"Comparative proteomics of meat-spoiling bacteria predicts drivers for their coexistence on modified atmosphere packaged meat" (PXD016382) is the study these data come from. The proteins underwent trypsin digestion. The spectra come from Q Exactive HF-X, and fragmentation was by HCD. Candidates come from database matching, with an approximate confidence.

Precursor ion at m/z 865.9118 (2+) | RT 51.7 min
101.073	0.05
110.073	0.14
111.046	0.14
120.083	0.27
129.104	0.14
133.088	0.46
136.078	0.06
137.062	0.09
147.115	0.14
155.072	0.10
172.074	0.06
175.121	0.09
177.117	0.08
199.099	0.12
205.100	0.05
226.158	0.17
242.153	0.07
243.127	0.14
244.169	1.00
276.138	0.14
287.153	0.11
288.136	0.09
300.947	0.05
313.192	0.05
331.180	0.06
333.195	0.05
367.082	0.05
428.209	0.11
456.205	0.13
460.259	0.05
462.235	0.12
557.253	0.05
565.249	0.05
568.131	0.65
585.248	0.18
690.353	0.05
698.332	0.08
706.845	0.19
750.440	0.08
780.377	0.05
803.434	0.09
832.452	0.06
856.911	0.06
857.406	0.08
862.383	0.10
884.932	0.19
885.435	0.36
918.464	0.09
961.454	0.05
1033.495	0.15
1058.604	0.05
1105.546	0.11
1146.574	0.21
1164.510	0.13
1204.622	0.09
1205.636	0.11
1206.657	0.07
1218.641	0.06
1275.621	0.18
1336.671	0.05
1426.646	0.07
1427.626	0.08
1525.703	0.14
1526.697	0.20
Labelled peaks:
175.12,y_1 +R
333.20,y_3 +SA
462.24,y_4 +E
690.35,y_6 +LD
803.43,y_7 +L
918.46,y_8 +D
1033.50,y_9 +D
1146.57,y_10 +I
1275.62,y_11 +E
706.85,y_12 2+ +H
780.38,y_13 2+ +F
172.07,b_2 +GN
456.21,b_4 +FH
585.25,b_5 +E
698.33,b_6 +I
428.21,a_4
557.25,a_5
856.91,prec-H2O 2+
857.41,prec-NH3 2+
110.07,imm. H
120.08,imm. F
Interpretation: GNFHEIDDLLDESAR
Reliability: very strong, 99%
Other candidates: nothing close
Chemical formula: C73H111N21O28 | Theoretical neutral mass: 1729.7907 Da | Error: +10.6 ppm | Share of listed intensity explained: 29% | Bonds covered: 11 of 14 | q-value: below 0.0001